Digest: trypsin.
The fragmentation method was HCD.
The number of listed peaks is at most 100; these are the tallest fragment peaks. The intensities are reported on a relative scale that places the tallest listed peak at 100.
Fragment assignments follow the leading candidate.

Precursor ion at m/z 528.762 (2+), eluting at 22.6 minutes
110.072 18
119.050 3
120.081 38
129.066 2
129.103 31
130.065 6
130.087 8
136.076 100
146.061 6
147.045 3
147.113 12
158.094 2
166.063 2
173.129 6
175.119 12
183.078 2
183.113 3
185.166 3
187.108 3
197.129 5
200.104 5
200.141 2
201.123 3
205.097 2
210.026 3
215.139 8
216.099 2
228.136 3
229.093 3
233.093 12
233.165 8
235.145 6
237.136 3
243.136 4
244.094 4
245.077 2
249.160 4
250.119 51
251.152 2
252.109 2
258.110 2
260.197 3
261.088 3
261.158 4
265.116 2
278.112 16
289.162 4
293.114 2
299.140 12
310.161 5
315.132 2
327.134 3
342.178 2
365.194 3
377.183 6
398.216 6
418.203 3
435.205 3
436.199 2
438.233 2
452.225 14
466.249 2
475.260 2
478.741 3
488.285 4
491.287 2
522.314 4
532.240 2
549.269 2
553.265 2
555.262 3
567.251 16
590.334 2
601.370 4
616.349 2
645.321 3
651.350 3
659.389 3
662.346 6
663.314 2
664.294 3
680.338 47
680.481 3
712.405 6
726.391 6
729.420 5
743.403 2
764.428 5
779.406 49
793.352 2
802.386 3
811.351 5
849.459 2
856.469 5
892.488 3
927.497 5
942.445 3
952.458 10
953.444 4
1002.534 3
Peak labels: Y immonium (136.08), y1-NH3 (158.09), y1 (175.12), a2 (250.12), b2-NH3 (261.09), b2 (278.11), b3 (377.18), y3-NH3 (435.21), y3 (452.23), y4 (567.25), y5-NH3 (663.31), y5 (680.34), y6 (779.41)
ID: NYVLDNYR
Estimated probability: 0.98
Alternatives: none close
Modified residues: none | Molecular formula: C47H69N13O15 | Share of listed intensity explained: 44% | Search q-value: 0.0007 | Order not fixed by the main ion series: N1-Y2, N6-Y7